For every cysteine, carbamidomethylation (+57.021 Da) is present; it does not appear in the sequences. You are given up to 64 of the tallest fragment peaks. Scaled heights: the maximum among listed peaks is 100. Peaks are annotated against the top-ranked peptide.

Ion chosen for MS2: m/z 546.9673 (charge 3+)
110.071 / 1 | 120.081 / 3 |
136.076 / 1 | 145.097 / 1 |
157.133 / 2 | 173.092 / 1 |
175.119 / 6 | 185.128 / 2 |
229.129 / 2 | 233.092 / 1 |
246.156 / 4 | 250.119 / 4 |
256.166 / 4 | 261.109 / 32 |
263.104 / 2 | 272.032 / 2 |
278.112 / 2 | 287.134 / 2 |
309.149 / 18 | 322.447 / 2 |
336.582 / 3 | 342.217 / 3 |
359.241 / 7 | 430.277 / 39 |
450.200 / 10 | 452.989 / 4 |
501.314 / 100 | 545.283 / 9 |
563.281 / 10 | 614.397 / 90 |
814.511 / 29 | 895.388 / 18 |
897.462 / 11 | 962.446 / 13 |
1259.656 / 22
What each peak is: 120.081 = imm F, 136.076 = imm Y, 145.097 = a2, 157.133 = int(LA-CO), 173.092 = b2, 175.119 = y1, 185.128 = int(LA), 229.129 = y2-NH3, 246.156 = y2, 250.119 = int(NY-CO), 256.166 = int(LAA), 263.104 = int(FD), 278.112 = int(NY), 287.134 = b3, 342.217 = y3-NH3, 359.241 = y3, 430.277 = y4, 450.200 = b4, 501.314 = y5, 563.281 = b5, 614.397 = y6, 814.511 = y8, 895.388 = b8-NH3
Best match: ATNYLFDSLLAALAR, 99%
Precursor mass error: +1.4 ppm
Intensity explained: 74%
Bonds covered: 11 of 14
Protein match: Uncharacterized protein (PPAR00522_LOCUS8131, A0A7S0YED7)
Position in protein: 51-65
Measured neutral mass: 1637.880 Da

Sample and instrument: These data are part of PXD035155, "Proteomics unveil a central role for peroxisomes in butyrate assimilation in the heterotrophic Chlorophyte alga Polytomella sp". Biological source: Polytomella sp. SAG 198.80. Experimental condition: strain: SAG 198.80; material: cells; medium: HBP medium with butyrate (1 gC/L); time: exponential growth phase. Digestion protease: trypsin. Instrument: Q Exactive HF.